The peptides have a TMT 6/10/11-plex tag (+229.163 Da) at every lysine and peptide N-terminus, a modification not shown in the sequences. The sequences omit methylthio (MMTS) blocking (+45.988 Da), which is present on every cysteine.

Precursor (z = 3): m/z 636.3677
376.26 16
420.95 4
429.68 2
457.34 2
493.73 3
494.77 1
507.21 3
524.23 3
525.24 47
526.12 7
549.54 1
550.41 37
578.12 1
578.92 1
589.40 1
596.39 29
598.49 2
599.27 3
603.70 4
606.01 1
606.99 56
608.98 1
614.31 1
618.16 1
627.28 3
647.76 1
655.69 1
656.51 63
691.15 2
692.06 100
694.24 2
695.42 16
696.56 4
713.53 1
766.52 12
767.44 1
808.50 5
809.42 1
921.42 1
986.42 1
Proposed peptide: QVAASTAQLLVACK [almost certain]
Monoisotopic mass: 1906.0786 Da; Precursor error: +1.4 ppm; Share of listed intensity explained: 92%; Stretches of unproven order: Q1-A4, S5-Q8
Peaks accounted for:
376.26 16 y1
420.95 4 b7-H2O++
429.68 2 ?
457.34 2 ?
493.73 3 b8++
494.77 1 ?
507.21 3 y2-H2O
524.23 3 ?
525.24 47 y2
526.12 7 y2 13C
549.54 1 ?
550.41 37 b9++
578.12 1 ?
578.92 1 ?
589.40 1 ?
596.39 29 y3
598.49 2 ?
599.27 3 b4
603.70 4 ?
606.01 1 ?
606.99 56 b10++
608.98 1 ?
614.31 1 ?
618.16 1 ?
627.28 3 ?
647.76 1 ?
655.69 1 ?
656.51 63 b11++
691.15 2 ?
692.06 100 b12++
694.24 2 ?
695.42 16 y4
696.56 4 y4 13C
713.53 1 ?
766.52 12 b13++ or y13-H2O++
767.44 1 ?
808.50 5 y5
809.42 1 y5 13C
921.42 1 ?
986.42 1 ?

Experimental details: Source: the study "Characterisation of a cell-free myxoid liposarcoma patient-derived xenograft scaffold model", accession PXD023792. Organism of origin: Homo sapiens. Experimental condition: material: decellularised tumour scaffold; clinical group: myxoid liposarcoma. Proteins were digested with trypsin. For these measurements the instrument was Orbitrap Fusion and fragmentation was done by CID. The fragment scans are low resolution (about ±0.5 m/z).